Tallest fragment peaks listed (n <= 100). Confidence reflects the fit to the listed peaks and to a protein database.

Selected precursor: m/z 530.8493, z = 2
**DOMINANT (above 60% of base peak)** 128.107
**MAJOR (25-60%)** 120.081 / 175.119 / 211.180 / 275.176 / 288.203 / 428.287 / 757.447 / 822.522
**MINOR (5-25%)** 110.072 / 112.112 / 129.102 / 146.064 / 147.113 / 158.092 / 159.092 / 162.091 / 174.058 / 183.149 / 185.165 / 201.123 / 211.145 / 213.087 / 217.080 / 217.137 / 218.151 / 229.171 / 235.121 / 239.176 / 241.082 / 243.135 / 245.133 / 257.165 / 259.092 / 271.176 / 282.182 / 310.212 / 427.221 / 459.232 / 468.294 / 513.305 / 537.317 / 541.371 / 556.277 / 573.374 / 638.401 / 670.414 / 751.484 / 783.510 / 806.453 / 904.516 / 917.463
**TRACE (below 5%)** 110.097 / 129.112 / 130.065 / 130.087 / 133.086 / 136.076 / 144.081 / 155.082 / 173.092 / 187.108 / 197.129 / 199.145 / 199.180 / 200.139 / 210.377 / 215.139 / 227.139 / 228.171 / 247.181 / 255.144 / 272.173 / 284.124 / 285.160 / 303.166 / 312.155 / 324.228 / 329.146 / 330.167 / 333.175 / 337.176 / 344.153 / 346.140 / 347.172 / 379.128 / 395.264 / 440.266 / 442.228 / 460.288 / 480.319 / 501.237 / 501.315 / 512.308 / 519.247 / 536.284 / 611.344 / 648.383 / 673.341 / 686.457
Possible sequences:
#1 [+26.0157]-VIALGLPVPR (good, 85%)
Intensity explained: 19%
Backbone bonds with an ion: 7 of 9
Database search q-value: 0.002
Protein match: von Willebrand factor A domain-containing protein 8 (VWA8, A3KMH1)
Location: 238-247
Fragment assignments: 129.112 immonium R; 158.092 y1-NH3; 175.119 y1; 211.180 a2; 239.176 b2; 255.144 y2-NH3; 272.173 y2; 310.212 b3; 468.294 y4; 480.319 b5; 638.401 y6; 751.484 y7; 822.522 y8

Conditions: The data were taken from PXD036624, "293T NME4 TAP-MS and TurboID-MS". The sample derives from Homo sapiens. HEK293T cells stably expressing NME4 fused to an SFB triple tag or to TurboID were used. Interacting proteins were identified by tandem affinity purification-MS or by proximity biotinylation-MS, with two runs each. The sample: strain: HEK293T; material: cells; treatment: bait: NME4. The protease here was trypsin. Peptides were fragmented with HCD and the spectra were recorded on Q Exactive HF.